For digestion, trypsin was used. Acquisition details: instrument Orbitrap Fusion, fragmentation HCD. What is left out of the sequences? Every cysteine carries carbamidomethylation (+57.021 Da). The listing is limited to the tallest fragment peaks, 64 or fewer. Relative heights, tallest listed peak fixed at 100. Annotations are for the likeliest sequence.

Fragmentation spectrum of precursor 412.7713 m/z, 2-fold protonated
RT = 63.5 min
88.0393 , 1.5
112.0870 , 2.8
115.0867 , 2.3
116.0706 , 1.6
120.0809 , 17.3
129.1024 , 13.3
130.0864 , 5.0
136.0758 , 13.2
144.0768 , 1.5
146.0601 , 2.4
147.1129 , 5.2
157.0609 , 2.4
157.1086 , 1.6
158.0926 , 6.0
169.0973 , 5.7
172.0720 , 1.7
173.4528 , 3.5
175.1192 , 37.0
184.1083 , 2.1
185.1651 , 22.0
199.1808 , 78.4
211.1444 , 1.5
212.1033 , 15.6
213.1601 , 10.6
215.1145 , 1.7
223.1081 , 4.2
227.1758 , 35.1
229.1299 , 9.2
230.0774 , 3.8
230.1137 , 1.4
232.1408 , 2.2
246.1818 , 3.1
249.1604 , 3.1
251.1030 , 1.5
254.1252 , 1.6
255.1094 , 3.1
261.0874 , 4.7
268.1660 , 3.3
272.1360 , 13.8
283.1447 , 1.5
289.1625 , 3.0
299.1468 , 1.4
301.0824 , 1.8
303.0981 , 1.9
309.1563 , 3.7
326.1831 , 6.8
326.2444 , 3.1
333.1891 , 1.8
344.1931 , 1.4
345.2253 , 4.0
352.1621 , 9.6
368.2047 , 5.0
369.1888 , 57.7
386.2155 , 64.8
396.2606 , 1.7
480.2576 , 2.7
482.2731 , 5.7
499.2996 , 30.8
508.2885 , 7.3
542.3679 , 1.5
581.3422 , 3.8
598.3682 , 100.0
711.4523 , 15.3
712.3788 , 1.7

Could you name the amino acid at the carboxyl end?
That is arginine (R).

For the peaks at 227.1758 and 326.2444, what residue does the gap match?
The separation is 99.0686, consistent with valine (V) at residue mass 99.0684.

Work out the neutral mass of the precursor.
The calculation (m/z − 1.00728) × 2 returns 823.528 Da.

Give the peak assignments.
m/z 175.1192: y1
m/z 289.1625: y2
m/z 386.2155: y3
m/z 499.2996: y4
m/z 598.3682: y5
m/z 711.4523: y6
m/z 227.1758: b2
m/z 326.2444: b3
m/z 157.1086: y1-18
m/z 158.0926: y1-17
m/z 272.1360: y2-17
m/z 368.2047: y3-18
m/z 369.1888: y3-17
m/z 482.2731: y4-17
m/z 581.3422: y5-17
m/z 199.1808: a2
m/z 184.1083: int. PN-28
m/z 185.1651: int. IV-28
m/z 211.1444: int. IP
m/z 212.1033: int. PN
m/z 213.1601: int. IV
m/z 112.0870: R-17 immonium

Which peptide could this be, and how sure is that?
#1 IIVIPNR - 0.99